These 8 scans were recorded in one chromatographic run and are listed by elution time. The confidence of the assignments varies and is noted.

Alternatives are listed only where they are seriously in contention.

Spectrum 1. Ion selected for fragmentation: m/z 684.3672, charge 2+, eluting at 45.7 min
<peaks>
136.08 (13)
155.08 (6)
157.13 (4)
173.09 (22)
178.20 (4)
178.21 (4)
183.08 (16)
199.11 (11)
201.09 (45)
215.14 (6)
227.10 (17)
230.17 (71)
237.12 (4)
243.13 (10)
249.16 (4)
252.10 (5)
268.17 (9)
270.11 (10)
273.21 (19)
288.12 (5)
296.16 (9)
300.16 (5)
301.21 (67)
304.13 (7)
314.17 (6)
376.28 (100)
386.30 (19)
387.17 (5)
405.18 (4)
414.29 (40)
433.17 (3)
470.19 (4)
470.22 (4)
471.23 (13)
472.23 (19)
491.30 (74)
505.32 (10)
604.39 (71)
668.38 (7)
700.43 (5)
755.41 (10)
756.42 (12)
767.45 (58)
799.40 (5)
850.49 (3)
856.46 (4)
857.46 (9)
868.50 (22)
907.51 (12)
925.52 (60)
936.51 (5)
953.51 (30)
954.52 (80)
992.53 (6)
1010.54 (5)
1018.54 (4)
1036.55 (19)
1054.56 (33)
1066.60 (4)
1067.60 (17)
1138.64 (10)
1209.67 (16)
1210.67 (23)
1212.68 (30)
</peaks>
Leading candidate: EAIEGTYIDK[TMT6plex] - 0.99
Modified residues: a TMT 6/10/11-plex tag on K10; Elemental formula: C58[13C]4H99N12[15N]O21; Theoretical neutral mass: 1366.7183 Da; Precursor neutral mass: 1366.720 Da; Stretches of unproven order: E1-A2
What each peak is:
<peaks>
136.08 (13) (Y immonium)
155.08 (6) (n/a)
157.13 (4) (n/a)
173.09 (22) (a2)
178.20 (4) (n/a)
178.21 (4) (n/a)
183.08 (16) (b2-H2O)
199.11 (11) (n/a)
201.09 (45) (b2)
215.14 (6) (IE-CO internal)
227.10 (17) (n/a)
230.17 (71) (tag ion)
237.12 (4) (n/a)
243.13 (10) (IE internal)
249.16 (4) (n/a)
252.10 (5) (n/a)
268.17 (9) (n/a)
270.11 (10) (EGT-H2O internal)
273.21 (19) (n/a)
288.12 (5) (EGT internal)
296.16 (9) (b3-H2O)
300.16 (5) (IEG internal)
301.21 (67) (n/a)
304.13 (7) (n/a)
314.17 (6) (b3)
376.28 (100) (y1)
386.30 (19) (n/a)
387.17 (5) (n/a)
405.18 (4) (n/a)
414.29 (40) (n/a)
433.17 (3) (n/a)
470.19 (4) (n/a)
470.22 (4) (n/a)
471.23 (13) (n/a)
472.23 (19) (n/a)
491.30 (74) (y2)
505.32 (10) (n/a)
604.39 (71) (y3)
668.38 (7) (n/a)
700.43 (5) (n/a)
755.41 (10) (n/a)
756.42 (12) (n/a)
767.45 (58) (y4)
799.40 (5) (n/a)
850.49 (3) (y5-H2O)
856.46 (4) (n/a)
857.46 (9) (n/a)
868.50 (22) (y5)
907.51 (12) (y6-H2O)
925.52 (60) (y6)
936.51 (5) (n/a)
953.51 (30) (n/a)
954.52 (80) (n/a)
992.53 (6) (n/a)
1010.54 (5) (n/a)
1018.54 (4) (n/a)
1036.55 (19) (y7-H2O)
1054.56 (33) (y7)
1066.60 (4) (n/a)
1067.60 (17) (n/a)
1138.64 (10) (n/a)
1209.67 (16) (n/a)
1210.67 (23) (n/a)
1212.68 (30) (n/a)
</peaks>

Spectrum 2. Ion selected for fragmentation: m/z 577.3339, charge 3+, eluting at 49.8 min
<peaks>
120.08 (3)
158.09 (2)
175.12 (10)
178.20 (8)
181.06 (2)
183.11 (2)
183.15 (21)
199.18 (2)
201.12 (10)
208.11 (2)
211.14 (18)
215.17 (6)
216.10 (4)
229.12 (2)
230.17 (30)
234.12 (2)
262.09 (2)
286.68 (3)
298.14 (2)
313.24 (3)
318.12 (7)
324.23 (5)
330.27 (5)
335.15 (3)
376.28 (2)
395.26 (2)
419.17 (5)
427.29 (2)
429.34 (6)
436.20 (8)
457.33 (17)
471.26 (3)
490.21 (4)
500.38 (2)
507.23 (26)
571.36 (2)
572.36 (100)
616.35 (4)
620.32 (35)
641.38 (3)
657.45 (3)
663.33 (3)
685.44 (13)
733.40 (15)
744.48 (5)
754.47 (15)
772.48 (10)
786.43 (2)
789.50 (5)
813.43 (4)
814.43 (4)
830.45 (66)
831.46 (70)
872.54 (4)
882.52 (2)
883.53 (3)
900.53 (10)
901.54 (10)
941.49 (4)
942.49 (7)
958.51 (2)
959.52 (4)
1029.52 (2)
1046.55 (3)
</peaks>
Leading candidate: K[TMT6plex]VDLSQPLIATC[Carbamidomethyl]R - 0.90; or [TMT6plex]-KVDLSQPLIATC[Carbamidomethyl]R - 0.10
Modified residues: a TMT 6/10/11-plex tag on K1 and carbamidomethylation on C12; Elemental formula: C72[13C]4H133N20[15N]O22S; Theoretical neutral mass: 1728.9759 Da; Precursor neutral mass: 1728.980 Da; Stretches of unproven order: K1-V2
What each peak is for the first candidate:
<peaks>
120.08 (3) (n/a)
158.09 (2) (y1-NH3)
175.12 (10) (y1)
178.20 (8) (n/a)
181.06 (2) (n/a)
183.11 (2) (LS-H2O internal)
183.15 (21) (PL-CO internal)
199.18 (2) (n/a)
201.12 (10) (LS internal)
208.11 (2) (n/a)
211.14 (18) (PL internal)
215.17 (6) (n/a)
216.10 (4) (SQ internal)
229.12 (2) (DL internal)
230.17 (30) (tag ion)
234.12 (2) (n/a)
262.09 (2) (TC[Carbamidomethyl] internal)
286.68 (3) (b3^2+)
298.14 (2) (n/a)
313.24 (3) (n/a)
318.12 (7) (y2-NH3)
324.23 (5) (PLI internal)
330.27 (5) (a1)
335.15 (3) (y2)
376.28 (2) (n/a)
395.26 (2) (PLIA internal)
419.17 (5) (y3-NH3)
427.29 (2) (n/a)
429.34 (6) (a2)
436.20 (8) (y3)
457.33 (17) (b2)
471.26 (3) (n/a)
490.21 (4) (y4-NH3)
500.38 (2) (n/a)
507.23 (26) (y4)
571.36 (2) (n/a)
572.36 (100) (b3)
616.35 (4) (n/a)
620.32 (35) (y5)
641.38 (3) (n/a)
657.45 (3) (a4)
663.33 (3) (n/a)
685.44 (13) (b4)
733.40 (15) (y6)
744.48 (5) (a5)
754.47 (15) (b5-H2O)
772.48 (10) (b5)
786.43 (2) (n/a)
789.50 (5) (n/a)
813.43 (4) (y7-NH3)
814.43 (4) (n/a)
830.45 (66) (y7)
831.46 (70) (y7 isotope)
872.54 (4) (a6)
882.52 (2) (b6-H2O)
883.53 (3) (n/a)
900.53 (10) (b6)
901.54 (10) (b6 isotope)
941.49 (4) (y8-NH3)
942.49 (7) (n/a)
958.51 (2) (y8)
959.52 (4) (n/a)
1029.52 (2) (n/a)
1046.55 (3) (n/a)
</peaks>

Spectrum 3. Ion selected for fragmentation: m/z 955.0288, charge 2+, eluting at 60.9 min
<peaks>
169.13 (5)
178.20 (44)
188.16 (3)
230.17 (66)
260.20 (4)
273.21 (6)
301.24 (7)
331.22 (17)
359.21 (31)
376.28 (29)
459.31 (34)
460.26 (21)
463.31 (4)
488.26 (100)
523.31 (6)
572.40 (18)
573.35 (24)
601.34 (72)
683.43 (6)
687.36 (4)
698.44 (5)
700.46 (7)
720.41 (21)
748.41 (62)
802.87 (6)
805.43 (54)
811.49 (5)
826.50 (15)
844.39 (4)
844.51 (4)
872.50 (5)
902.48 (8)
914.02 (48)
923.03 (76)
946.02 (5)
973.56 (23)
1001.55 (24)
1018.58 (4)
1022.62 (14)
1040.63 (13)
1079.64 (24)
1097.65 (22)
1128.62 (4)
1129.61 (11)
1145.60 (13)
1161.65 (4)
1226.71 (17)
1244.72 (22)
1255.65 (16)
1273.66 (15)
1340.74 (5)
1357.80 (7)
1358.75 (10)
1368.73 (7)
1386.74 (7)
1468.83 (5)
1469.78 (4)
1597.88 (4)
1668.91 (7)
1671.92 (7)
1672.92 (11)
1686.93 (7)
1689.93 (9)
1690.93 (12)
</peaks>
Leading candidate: no confident match
Precursor neutral mass: 1908.043 Da

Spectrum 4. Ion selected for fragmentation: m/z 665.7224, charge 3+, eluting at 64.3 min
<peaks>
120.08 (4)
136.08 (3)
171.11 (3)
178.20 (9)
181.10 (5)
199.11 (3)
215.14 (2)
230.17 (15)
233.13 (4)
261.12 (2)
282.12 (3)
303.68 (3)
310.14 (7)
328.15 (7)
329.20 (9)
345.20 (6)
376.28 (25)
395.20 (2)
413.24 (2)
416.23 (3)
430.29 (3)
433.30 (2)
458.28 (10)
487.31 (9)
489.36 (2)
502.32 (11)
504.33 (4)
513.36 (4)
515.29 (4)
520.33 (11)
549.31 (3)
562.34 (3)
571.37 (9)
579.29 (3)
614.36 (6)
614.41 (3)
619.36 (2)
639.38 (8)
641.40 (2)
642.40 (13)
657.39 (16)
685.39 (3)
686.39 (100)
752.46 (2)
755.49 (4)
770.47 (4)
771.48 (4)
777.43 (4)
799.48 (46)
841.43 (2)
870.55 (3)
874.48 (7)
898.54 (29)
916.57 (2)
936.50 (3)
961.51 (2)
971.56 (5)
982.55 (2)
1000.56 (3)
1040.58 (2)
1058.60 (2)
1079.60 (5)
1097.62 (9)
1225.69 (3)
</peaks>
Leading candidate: [TMT6plex]-DILDIVPTEIH[Oxidation]QK[TMT6plex] - 0.75
Precursor neutral mass: 1994.145 Da
What each peak is:
<peaks>
120.08 (4) (n/a)
136.08 (3) (n/a)
171.11 (3) (PT-CO internal)
178.20 (9) (n/a)
181.10 (5) (PT-H2O internal)
199.11 (3) (PT internal)
215.14 (2) (n/a)
230.17 (15) (tag ion)
233.13 (4) (n/a)
261.12 (2) (n/a)
282.12 (3) (H[Oxidation]Q internal)
303.68 (3) (n/a)
310.14 (7) (PTE-H2O internal)
328.15 (7) (PTE internal)
329.20 (9) (y3^2+)
345.20 (6) (b1)
376.28 (25) (y1)
395.20 (2) (IH[Oxidation]Q internal)
413.24 (2) (n/a)
416.23 (3) (n/a)
430.29 (3) (a2)
433.30 (2) (n/a)
458.28 (10) (b2)
487.31 (9) (y2-NH3)
489.36 (2) (n/a)
502.32 (11) (n/a)
504.33 (4) (y2)
513.36 (4) (n/a)
515.29 (4) (n/a)
520.33 (11) (n/a)
549.31 (3) (y7^2+)
562.34 (3) (n/a)
571.37 (9) (b3)
579.29 (3) (n/a)
614.36 (6) (n/a)
614.41 (3) (n/a)
619.36 (2) (n/a)
639.38 (8) (y3-H2O)
641.40 (2) (n/a)
642.40 (13) (n/a)
657.39 (16) (y3)
685.39 (3) (n/a)
686.39 (100) (b4)
752.46 (2) (y4-H2O)
755.49 (4) (n/a)
770.47 (4) (y4)
771.48 (4) (a5)
777.43 (4) (n/a)
799.48 (46) (b5)
841.43 (2) (n/a)
870.55 (3) (a6)
874.48 (7) (n/a)
898.54 (29) (b6)
916.57 (2) (n/a)
936.50 (3) (n/a)
961.51 (2) (n/a)
971.56 (5) (n/a)
982.55 (2) (y6-H2O)
1000.56 (3) (y6)
1040.58 (2) (n/a)
1058.60 (2) (n/a)
1079.60 (5) (y7-H2O)
1097.62 (9) (y7)
1225.69 (3) (b9)
</peaks>

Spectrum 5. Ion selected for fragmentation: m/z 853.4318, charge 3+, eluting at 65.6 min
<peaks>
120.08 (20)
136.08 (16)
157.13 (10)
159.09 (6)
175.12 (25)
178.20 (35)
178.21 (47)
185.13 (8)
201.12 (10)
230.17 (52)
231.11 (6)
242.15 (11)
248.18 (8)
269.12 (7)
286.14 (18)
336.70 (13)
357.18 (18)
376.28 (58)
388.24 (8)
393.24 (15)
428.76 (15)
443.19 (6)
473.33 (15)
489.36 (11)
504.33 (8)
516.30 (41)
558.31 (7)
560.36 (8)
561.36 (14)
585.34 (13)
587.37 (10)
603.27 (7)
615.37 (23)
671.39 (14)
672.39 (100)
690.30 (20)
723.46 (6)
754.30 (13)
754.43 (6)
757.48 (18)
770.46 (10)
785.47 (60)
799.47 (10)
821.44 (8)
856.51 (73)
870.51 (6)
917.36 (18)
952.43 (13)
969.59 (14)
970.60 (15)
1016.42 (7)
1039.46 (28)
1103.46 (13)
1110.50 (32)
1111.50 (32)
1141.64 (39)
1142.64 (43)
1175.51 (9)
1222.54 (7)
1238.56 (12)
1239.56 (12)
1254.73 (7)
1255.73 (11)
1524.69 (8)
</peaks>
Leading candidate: [TMT6plex]-GTQVGIALGDLQASVYSC[Carbamidomethyl]M[Oxidation]GQR picked at isotope +2 - 0.99
Modified residues: a TMT 6/10/11-plex tag on the N-terminus, carbamidomethylation on C18 and oxidation on M19; Elemental formula: C104[13C]4H179N30[15N]O36S2; Theoretical neutral mass: 2555.2675 Da; Precursor neutral mass: 2557.274 Da (M+2 peak); Stretches of unproven order: G1-T2, G9-D10, Q12-A13, S17-Q21
What each peak is:
<peaks>
120.08 (20) (n/a)
136.08 (16) (Y immonium)
157.13 (10) (n/a)
159.09 (6) (n/a)
175.12 (25) (y1)
178.20 (35) (n/a)
178.21 (47) (n/a)
185.13 (8) (n/a)
201.12 (10) (n/a)
230.17 (52) (tag ion)
231.11 (6) (n/a)
242.15 (11) (GIA internal)
248.18 (8) (n/a)
269.12 (7) (n/a)
286.14 (18) (LGD internal)
336.70 (13) (n/a)
357.18 (18) (DLQ internal)
376.28 (58) (n/a)
388.24 (8) (b2)
393.24 (15) (n/a)
428.76 (15) (n/a)
443.19 (6) (n/a)
473.33 (15) (n/a)
489.36 (11) (n/a)
504.33 (8) (n/a)
516.30 (41) (b3)
558.31 (7) (n/a)
560.36 (8) (n/a)
561.36 (14) (n/a)
585.34 (13) (n/a)
587.37 (10) (a4)
603.27 (7) (y5-CH4SO)
615.37 (23) (b4)
671.39 (14) (n/a)
672.39 (100) (b5)
690.30 (20) (y6-CH4SO)
723.46 (6) (n/a)
754.30 (13) (y6)
754.43 (6) (n/a)
757.48 (18) (a6)
770.46 (10) (n/a)
785.47 (60) (b6)
799.47 (10) (n/a)
821.44 (8) (n/a)
856.51 (73) (b7)
870.51 (6) (n/a)
917.36 (18) (y7)
952.43 (13) (y8-CH4SO)
969.59 (14) (b8)
970.60 (15) (b8 isotope)
1016.42 (7) (y8)
1039.46 (28) (y9-CH4SO)
1103.46 (13) (y9)
1110.50 (32) (y10-CH4SO)
1111.50 (32) (y10-CH4SO isotope)
1141.64 (39) (b10)
1142.64 (43) (b10 isotope)
1175.51 (9) (n/a)
1222.54 (7) (n/a)
1238.56 (12) (y11-CH4SO)
1239.56 (12) (y11-CH4SO isotope)
1254.73 (7) (b11)
1255.73 (11) (b11 isotope)
1524.69 (8) (n/a)
</peaks>

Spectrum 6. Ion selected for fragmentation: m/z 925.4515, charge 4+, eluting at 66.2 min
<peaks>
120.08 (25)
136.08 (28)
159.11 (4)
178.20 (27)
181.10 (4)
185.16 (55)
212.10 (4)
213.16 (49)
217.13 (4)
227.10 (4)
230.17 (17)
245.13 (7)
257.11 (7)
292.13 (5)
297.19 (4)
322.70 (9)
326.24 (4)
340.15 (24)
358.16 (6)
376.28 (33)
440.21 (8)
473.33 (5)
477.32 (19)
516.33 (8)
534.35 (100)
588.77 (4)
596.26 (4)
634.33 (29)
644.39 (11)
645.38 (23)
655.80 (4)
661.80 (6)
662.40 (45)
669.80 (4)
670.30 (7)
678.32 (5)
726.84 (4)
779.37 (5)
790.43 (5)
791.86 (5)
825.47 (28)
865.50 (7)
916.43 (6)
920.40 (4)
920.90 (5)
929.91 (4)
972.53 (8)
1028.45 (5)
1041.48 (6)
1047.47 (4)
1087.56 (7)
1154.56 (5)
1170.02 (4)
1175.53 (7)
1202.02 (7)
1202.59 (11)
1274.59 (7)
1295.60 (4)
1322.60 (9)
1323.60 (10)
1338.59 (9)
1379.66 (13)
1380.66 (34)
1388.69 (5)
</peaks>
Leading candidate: LVLPGGIDTHTHM[Oxidation]QFPFMGSQSVDDFYQGTK[TMT6plex] - 0.50; or LVLPGGIDTHTHMQFPFM[Oxidation]GSQSVDDFYQGTK[TMT6plex] - 0.25; or LVLP[Oxidation]GGIDTHTHMQFPFMGSQSVDDFYQGTK[TMT6plex] - 0.15
Precursor neutral mass: 3697.777 Da
What each peak is for the first candidate:
<peaks>
120.08 (25) (F immonium)
136.08 (28) (Y immonium)
159.11 (4) (n/a)
178.20 (27) (n/a)
181.10 (4) (n/a)
185.16 (55) (a2)
212.10 (4) (PGG internal)
213.16 (49) (b2)
217.13 (4) (FP-CO internal)
227.10 (4) (n/a)
230.17 (17) (tag ion)
245.13 (7) (FP internal)
257.11 (7) (n/a)
292.13 (5) (YQ internal)
297.19 (4) (n/a)
322.70 (9) (y4-H2O^2+)
326.24 (4) (b3)
340.15 (24) (n/a)
358.16 (6) (n/a)
376.28 (33) (y1)
440.21 (8) (PGGID internal)
473.33 (5) (n/a)
477.32 (19) (y2)
516.33 (8) (y3-H2O)
534.35 (100) (y3)
588.77 (4) (n/a)
596.26 (4) (n/a)
634.33 (29) (n/a)
644.39 (11) (y4-H2O)
645.38 (23) (y4-NH3)
655.80 (4) (n/a)
661.80 (6) (n/a)
662.40 (45) (y4)
669.80 (4) (n/a)
670.30 (7) (n/a)
678.32 (5) (n/a)
726.84 (4) (n/a)
779.37 (5) (n/a)
790.43 (5) (n/a)
791.86 (5) (n/a)
825.47 (28) (y5)
865.50 (7) (n/a)
916.43 (6) (n/a)
920.40 (4) (n/a)
920.90 (5) (n/a)
929.91 (4) (n/a)
972.53 (8) (y6)
1028.45 (5) (n/a)
1041.48 (6) (n/a)
1047.47 (4) (n/a)
1087.56 (7) (y7)
1154.56 (5) (n/a)
1170.02 (4) (n/a)
1175.53 (7) (n/a)
1202.02 (7) (n/a)
1202.59 (11) (y8)
1274.59 (7) (n/a)
1295.60 (4) (n/a)
1322.60 (9) (n/a)
1323.60 (10) (n/a)
1338.59 (9) (n/a)
1379.66 (13) (n/a)
1380.66 (34) (n/a)
1388.69 (5) (n/a)
</peaks>

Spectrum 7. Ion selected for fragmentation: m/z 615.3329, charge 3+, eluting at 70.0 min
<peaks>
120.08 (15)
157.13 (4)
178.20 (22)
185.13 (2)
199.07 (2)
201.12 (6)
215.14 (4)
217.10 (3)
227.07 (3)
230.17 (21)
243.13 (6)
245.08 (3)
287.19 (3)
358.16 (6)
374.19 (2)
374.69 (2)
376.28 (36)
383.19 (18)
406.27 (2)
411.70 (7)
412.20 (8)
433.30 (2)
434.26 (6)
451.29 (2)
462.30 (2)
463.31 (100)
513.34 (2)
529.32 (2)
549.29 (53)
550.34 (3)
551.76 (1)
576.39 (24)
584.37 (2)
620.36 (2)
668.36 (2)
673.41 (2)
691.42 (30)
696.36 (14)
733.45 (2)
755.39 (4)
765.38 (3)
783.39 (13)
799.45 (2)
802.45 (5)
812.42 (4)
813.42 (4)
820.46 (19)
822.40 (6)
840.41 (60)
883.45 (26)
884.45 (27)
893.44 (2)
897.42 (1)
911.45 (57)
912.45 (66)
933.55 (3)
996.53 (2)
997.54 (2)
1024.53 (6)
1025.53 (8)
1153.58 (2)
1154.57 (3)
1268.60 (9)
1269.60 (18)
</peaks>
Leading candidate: [TMT6plex]-GFDFSGALEDISK[TMT6plex] - 0.99
Modified residues: a TMT 6/10/11-plex tag on the N-terminus and a TMT 6/10/11-plex tag on K13; Elemental formula: C78[13C]8H132N16[15N]2O26; Theoretical neutral mass: 1842.9769 Da; Precursor neutral mass: 1842.977 Da; Stretches of unproven order: none
What each peak is:
<peaks>
120.08 (15) (F immonium)
157.13 (4) (AL-CO internal)
178.20 (22) (n/a)
185.13 (2) (AL internal)
199.07 (2) (n/a)
201.12 (6) (IS internal)
215.14 (4) (LE-CO internal)
217.10 (3) (n/a)
227.07 (3) (ED-H2O internal)
230.17 (21) (tag ion)
243.13 (6) (LE internal)
245.08 (3) (ED internal)
287.19 (3) (b1)
358.16 (6) (LED internal)
374.19 (2) (n/a)
374.69 (2) (n/a)
376.28 (36) (y1)
383.19 (18) (n/a)
406.27 (2) (a2)
411.70 (7) (n/a)
412.20 (8) (n/a)
433.30 (2) (n/a)
434.26 (6) (b2)
451.29 (2) (n/a)
462.30 (2) (n/a)
463.31 (100) (y2)
513.34 (2) (n/a)
529.32 (2) (n/a)
549.29 (53) (b3)
550.34 (3) (n/a)
551.76 (1) (n/a)
576.39 (24) (y3)
584.37 (2) (n/a)
620.36 (2) (n/a)
668.36 (2) (a4)
673.41 (2) (y4-H2O)
691.42 (30) (y4)
696.36 (14) (b4)
733.45 (2) (n/a)
755.39 (4) (a5)
765.38 (3) (b5-H2O)
783.39 (13) (b5)
799.45 (2) (n/a)
802.45 (5) (y5-H2O)
812.42 (4) (a6)
813.42 (4) (a6 isotope)
820.46 (19) (y5)
822.40 (6) (b6-H2O)
840.41 (60) (b6)
883.45 (26) (a7)
884.45 (27) (a7 isotope)
893.44 (2) (b7-H2O)
897.42 (1) (n/a)
911.45 (57) (b7)
912.45 (66) (b7 isotope)
933.55 (3) (y6)
996.53 (2) (a8)
997.54 (2) (n/a)
1024.53 (6) (b8)
1025.53 (8) (b8 isotope)
1153.58 (2) (b9)
1154.57 (3) (n/a)
1268.60 (9) (b10)
1269.60 (18) (n/a)
</peaks>

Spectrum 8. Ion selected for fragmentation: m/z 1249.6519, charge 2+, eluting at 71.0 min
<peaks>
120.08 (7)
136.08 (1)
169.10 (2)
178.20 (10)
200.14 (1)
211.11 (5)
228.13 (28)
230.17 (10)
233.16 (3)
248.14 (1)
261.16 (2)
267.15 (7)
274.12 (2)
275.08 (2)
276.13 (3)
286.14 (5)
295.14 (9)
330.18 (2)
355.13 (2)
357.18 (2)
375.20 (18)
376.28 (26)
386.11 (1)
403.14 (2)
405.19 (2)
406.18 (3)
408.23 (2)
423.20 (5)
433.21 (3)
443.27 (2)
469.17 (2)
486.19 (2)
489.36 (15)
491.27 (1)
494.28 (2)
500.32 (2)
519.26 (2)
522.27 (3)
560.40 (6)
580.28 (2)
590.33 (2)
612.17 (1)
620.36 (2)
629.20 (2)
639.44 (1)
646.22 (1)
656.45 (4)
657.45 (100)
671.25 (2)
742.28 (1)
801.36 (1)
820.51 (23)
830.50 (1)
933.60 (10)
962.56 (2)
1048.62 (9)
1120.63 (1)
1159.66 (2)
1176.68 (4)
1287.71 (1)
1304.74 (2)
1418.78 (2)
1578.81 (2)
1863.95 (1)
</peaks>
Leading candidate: VQFFIGDLC[Carbamidomethyl]NQQDLYPALK[TMT6plex] - 0.99
Modified residues: carbamidomethylation on C9 and a TMT 6/10/11-plex tag on K19; Elemental formula: C112[13C]4H177N26[15N]O32S; Theoretical neutral mass: 2497.2878 Da; Precursor neutral mass: 2497.289 Da; Stretches of unproven order: V1-Q2, G6-L8
What each peak is:
<peaks>
120.08 (7) (F immonium)
136.08 (1) (Y immonium)
169.10 (2) (PA internal)
178.20 (10) (n/a)
200.14 (1) (a2)
211.11 (5) (b2-NH3)
228.13 (28) (b2)
230.17 (10) (tag ion)
233.16 (3) (FI-CO internal)
248.14 (1) (QF-CO internal)
261.16 (2) (FI internal)
267.15 (7) (FF-CO internal)
274.12 (2) (LC[Carbamidomethyl] internal)
275.08 (2) (C[Carbamidomethyl]N internal)
276.13 (3) (QF internal)
286.14 (5) (IGD internal)
295.14 (9) (FF internal)
330.18 (2) (n/a)
355.13 (2) (n/a)
357.18 (2) (QDL internal)
375.20 (18) (b3)
376.28 (26) (y1)
386.11 (1) (n/a)
403.14 (2) (C[Carbamidomethyl]NQ internal)
405.19 (2) (n/a)
406.18 (3) (n/a)
408.23 (2) (FFI internal)
423.20 (5) (QFF internal)
433.21 (3) (FIGD internal)
443.27 (2) (n/a)
469.17 (2) (n/a)
486.19 (2) (NQQD internal)
489.36 (15) (y2)
491.27 (1) (n/a)
494.28 (2) (a4)
500.32 (2) (n/a)
519.26 (2) (n/a)
522.27 (3) (b4)
560.40 (6) (y3)
580.28 (2) (n/a)
590.33 (2) (n/a)
612.17 (1) (n/a)
620.36 (2) (n/a)
629.20 (2) (n/a)
639.44 (1) (y4-H2O)
646.22 (1) (n/a)
656.45 (4) (n/a)
657.45 (100) (y4)
671.25 (2) (n/a)
742.28 (1) (n/a)
801.36 (1) (n/a)
820.51 (23) (y5)
830.50 (1) (n/a)
933.60 (10) (y6)
962.56 (2) (n/a)
1048.62 (9) (y7)
1120.63 (1) (n/a)
1159.66 (2) (y8-NH3)
1176.68 (4) (y8)
1287.71 (1) (y9-NH3)
1304.74 (2) (y9)
1418.78 (2) (y10)
1578.81 (2) (y11)
1863.95 (1) (y14)
</peaks>

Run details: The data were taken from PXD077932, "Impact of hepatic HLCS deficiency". The sample was taken from Mus musculus. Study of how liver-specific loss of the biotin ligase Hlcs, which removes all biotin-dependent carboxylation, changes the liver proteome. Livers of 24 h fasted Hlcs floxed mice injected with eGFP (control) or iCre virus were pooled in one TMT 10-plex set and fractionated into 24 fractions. Sample details: run type: fraction series; material: liver; genotype: Hlcs floxed; time: 24 h fasted; tmt mix: eGFP-injected control and iCre-injected Hlcs liver knockout; fraction: 6. The digest was prepared with trypsin. Acquisition: HCD on Orbitrap Fusion Lumos.